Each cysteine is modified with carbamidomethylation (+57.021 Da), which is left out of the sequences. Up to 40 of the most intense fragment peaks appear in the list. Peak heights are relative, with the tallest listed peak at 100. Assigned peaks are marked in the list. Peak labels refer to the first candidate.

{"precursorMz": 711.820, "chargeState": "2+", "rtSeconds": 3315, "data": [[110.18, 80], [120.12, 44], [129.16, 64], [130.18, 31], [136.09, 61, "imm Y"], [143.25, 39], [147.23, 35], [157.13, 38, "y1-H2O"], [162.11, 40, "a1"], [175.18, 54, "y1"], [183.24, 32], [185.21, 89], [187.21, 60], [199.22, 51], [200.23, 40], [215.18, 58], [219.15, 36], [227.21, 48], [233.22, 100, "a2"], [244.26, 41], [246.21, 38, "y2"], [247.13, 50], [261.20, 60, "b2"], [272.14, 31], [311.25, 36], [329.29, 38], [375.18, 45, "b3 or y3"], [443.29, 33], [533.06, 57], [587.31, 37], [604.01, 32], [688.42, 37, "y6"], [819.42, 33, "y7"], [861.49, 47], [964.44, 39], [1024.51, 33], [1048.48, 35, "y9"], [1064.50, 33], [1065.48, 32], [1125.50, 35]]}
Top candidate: [Delta:H(2)C(2)]-YANNDMAELEAR, probability 0.80
Neutral mass: 1421.625 Da

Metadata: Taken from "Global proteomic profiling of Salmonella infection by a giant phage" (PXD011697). In terms of species, the sample is from Salmonella phage SPN3US. Recorded for this sample: material: cells; medium: M9CA medium with glucose. Digestion protease: trypsin. Which instrument? Orbitrap Fusion Lumos. Expect fragment mass errors of up to 0.5 m/z.